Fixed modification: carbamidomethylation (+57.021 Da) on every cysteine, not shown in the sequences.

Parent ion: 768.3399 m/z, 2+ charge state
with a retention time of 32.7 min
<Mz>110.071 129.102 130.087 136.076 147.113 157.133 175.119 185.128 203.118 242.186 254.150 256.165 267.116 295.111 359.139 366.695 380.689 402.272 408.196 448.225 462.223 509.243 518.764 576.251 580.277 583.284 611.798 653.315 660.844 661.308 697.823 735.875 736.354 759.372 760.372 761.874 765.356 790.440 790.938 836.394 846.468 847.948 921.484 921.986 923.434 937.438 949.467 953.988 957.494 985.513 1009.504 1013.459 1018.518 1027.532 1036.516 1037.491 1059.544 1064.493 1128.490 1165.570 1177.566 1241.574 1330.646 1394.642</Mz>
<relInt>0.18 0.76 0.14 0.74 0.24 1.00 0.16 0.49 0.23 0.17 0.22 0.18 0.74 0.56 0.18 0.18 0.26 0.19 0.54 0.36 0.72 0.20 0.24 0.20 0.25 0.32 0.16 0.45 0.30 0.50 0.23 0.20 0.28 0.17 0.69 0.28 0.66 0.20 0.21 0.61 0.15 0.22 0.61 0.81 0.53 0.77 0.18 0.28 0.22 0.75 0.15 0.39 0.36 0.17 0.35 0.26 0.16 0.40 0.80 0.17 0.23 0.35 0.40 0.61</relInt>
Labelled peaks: 147.113 y1 +K, 402.272 y4 +GVV, 1013.459 y9, 1128.490 y10 +D, 1241.574 y11 +I, 295.111 b2 +M[+15.9949]F, 408.196 b3 +I, 129.102 y1-H2O, 130.087 y1-NH3, 949.467 y9-CH4SO, 1064.493 y10-CH4SO, 267.116 a2, 136.076 immonium Y
Assignment: M[+15.9949]FIDGEM[+15.9949]YDGVVK (good)
Modifications: oxidation on M1 and oxidation on M7
Chemical formula: C67H102N14O23S2
Theoretical neutral mass: 1534.6684 Da
Share of listed intensity explained: 25%
Neutral mass: 1534.665 Da
Another precursor seems to contribute: ALSDHHVYLEGTLLKPNM[+15.9949]VTAGQACTTK (4+), giving 185.128 b2, 580.277 y5, 661.308 b6, 760.372 b7, 765.356 y7, 836.394 y8, 923.434 b8, 937.438 y9, 1036.516 b9, 1165.570 b10, 1394.642 y13

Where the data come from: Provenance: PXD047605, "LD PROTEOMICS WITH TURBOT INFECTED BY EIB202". Organism(s): Scophthalmus maximus. Sample details: material: liver lipid droplets; time: 48 hours post-injection; treatment: PBS injection (control). Enzyme used for proteolysis: trypsin. Spectra from Q Exactive HF, fragmentation method HCD.